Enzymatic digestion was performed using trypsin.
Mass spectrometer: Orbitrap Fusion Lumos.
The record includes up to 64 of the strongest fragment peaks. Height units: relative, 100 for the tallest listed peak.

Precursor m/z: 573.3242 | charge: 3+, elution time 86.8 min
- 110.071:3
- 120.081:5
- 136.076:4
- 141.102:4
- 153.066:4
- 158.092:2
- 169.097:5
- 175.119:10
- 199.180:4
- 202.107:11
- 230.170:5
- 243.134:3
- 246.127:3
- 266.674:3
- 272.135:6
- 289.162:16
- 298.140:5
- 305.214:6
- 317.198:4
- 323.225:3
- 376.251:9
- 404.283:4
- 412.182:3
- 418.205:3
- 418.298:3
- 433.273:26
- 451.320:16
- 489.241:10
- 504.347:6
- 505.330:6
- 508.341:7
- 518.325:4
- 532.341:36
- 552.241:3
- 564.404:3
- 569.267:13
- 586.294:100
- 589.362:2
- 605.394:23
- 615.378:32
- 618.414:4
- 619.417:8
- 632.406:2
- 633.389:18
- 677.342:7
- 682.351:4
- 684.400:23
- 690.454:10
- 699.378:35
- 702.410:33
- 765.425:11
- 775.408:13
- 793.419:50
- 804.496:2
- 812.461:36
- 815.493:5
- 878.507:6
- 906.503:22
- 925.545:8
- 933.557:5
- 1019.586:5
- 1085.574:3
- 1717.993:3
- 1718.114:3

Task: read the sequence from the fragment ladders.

Charge 3+ and m/z 573.3242 put the neutral mass of the precursor at 1716.951 Da.

y ladder as read from the C-terminus, with water plus a proton (19.018) as the base:
y1 175.119: +156.101 = R
y2 289.162: +114.043 = N
y3 418.205: +129.043 = E
y4 489.241: +71.036 = A
y5 586.294: +97.053 = P
y6 699.378: +113.084 = L/I
y7 812.461: +113.083 = L/I
y8 925.545: +113.084 = L/I
y9 1085.574: +160.029 = C(+57.02)
From the final y ion to the whole peptide (MH+): 632.38 = a gap, left open

The b series goes from the N-terminus, and its starting value is a proton (1.007):
b1 376.251: +375.244 = A with the terminal +304.21
b2 433.273: +57.022 = G
b3 532.341: +99.068 = V
b4 633.389: +101.048 = T
b5 793.419: +160.030 = C(+57.02)
b6 906.503: +113.084 = L/I
b7 1019.586: +113.083 = L/I

The assignment is [TMTpro]-AGVTC[Carbamidomethyl]IILPAENR, and calculation gives its mass as 1716.952 Da. The steps do not tell L from I, so the letters chosen there are not shown by the ladders.

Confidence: almost certain
Identified fragments:
- PA-CO internal, 141.102
- y1-NH3, 158.092
- PA internal, 169.097
- y1, 175.119
- y2-NH3, 272.135
- y2, 289.162
- PAE internal, 298.140
- cleaved tag, 305.214
- b1, 376.251
- PAEN internal, 412.182
- y3, 418.205
- b2, 433.273
- y4, 489.241
- a3, 504.347
- b3, 532.341
- y5-NH3, 569.267
- y5, 586.294
- a4, 605.394
- b4-H2O, 615.378
- b4, 633.389
- y6-NH3, 682.351
- y6, 699.378
- a5, 765.425
- b5-H2O, 775.408
- b5, 793.419
- y7, 812.461
- a6, 878.507
- b6, 906.503
- y8, 925.545
- b7, 1019.586
- y9, 1085.574